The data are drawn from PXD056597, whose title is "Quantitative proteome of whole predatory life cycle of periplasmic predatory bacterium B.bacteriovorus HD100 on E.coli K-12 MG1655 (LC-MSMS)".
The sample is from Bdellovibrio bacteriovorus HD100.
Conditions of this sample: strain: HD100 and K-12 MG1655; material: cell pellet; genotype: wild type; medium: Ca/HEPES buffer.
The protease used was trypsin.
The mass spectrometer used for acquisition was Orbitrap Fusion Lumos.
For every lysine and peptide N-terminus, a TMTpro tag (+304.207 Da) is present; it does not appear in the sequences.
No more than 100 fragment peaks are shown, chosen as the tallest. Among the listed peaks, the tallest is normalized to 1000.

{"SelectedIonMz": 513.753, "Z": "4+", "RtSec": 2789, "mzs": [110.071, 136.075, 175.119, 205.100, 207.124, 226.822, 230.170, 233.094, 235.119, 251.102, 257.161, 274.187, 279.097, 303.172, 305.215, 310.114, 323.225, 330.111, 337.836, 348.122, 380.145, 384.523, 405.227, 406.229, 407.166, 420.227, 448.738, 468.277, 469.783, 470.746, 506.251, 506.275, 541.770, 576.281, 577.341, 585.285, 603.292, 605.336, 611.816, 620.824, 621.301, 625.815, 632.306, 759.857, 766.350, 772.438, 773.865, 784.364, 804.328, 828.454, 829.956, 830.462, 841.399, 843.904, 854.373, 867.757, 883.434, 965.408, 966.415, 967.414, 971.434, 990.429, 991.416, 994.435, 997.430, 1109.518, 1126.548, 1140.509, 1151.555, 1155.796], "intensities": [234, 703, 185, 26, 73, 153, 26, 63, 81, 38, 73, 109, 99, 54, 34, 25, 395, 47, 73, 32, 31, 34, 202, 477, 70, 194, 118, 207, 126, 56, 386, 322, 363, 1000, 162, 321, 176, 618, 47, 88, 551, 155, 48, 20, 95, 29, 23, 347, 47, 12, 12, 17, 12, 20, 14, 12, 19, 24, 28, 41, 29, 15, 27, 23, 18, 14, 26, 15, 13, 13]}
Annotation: 576.281 b8-H2O^2+, 136.075 immonium Y, 605.336 b2, 621.301 y5, 506.251 b6^2+, 541.770 b7^2+, 784.364 y6, 506.275 y4, 585.285 b8^2+, 110.071 immonium H, 468.277 b1, 405.227 y3, 420.227 b4^2+, 175.119 y1, 603.292 y5-H2O, 577.341 a2, 625.815 b9-H2O^2+, 448.738 b5^2+, 274.187 y2, 279.097 internal YD, 766.350 y6-H2O, 235.119 internal HP, 337.836 b6^3+, 207.124 internal HP-CO, 257.161 y2-NH3, 407.166 internal PHGD, 233.094 internal TM, 303.172 b2^2+, 330.111 internal DTM-H2O, 251.102 internal YD-CO, 305.215 cleaved tag, 348.122 internal DTM, 380.145 internal YDT, 205.100 internal TM-CO, 310.114 internal HGD, 773.865 b11^2+, 883.434 y7, 1151.555 b8-H2O
What it could be:
- YHPHGDASVYDTMVR [very high, 99%]
Modified residues: only the fixed ones; Bonds covered: 13 of 14; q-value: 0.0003; Protein: DNA gyrase subunit A (gyrA, Q6MRR7); Location: 79-93; Taxon: Bdellovibrio bacteriovorus; Precursor neutral mass: 2050.983 Da